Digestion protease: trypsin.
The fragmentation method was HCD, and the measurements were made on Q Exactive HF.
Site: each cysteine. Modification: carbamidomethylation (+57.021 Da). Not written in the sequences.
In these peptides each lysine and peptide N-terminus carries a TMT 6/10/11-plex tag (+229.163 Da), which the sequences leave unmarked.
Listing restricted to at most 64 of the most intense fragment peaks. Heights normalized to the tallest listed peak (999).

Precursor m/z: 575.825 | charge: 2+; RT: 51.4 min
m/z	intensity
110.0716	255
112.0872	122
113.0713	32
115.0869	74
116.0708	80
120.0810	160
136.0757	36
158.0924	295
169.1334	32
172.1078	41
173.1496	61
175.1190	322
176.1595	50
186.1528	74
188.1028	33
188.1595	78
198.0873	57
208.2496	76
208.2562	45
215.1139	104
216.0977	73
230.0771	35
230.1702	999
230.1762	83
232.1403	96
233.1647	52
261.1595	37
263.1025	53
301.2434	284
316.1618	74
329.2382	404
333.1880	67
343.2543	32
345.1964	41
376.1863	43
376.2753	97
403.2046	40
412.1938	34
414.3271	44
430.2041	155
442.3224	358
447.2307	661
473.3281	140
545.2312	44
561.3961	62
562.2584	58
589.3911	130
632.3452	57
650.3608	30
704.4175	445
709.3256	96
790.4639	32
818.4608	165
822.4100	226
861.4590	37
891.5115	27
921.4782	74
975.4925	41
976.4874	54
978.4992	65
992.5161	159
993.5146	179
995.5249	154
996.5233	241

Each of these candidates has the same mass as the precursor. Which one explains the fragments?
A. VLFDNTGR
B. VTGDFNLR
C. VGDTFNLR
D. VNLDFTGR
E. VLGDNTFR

VLFDNTGR (A).

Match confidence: 0.99
Fragment ions:
230.1702  cleaved tag
447.2307  y4
704.4175  b4
329.2382  b1
442.3224  b2
175.1190  y1
158.0924  y1-NH3
301.2434  a1
822.4100  y7
818.4608  b5
120.0810  immonium F
430.2041  y4-NH3
589.3911  b3
112.0872  immonium R-NH3
215.1139  y2-NH3
232.1403  y2
709.3256  y6
316.1618  y3-NH3
216.0977  internal-NT
333.1880  y3
561.3961  a3
562.2584  y5
198.0873  internal-NT-H2O
263.1025  internal-FD
233.1647  internal-LF-CO
414.3271  a2
545.2312  y5-NH3
376.1863  internal-LFD
261.1595  internal-LF
230.0771  internal-DN
188.1028  internal-NT-CO
790.4639  a5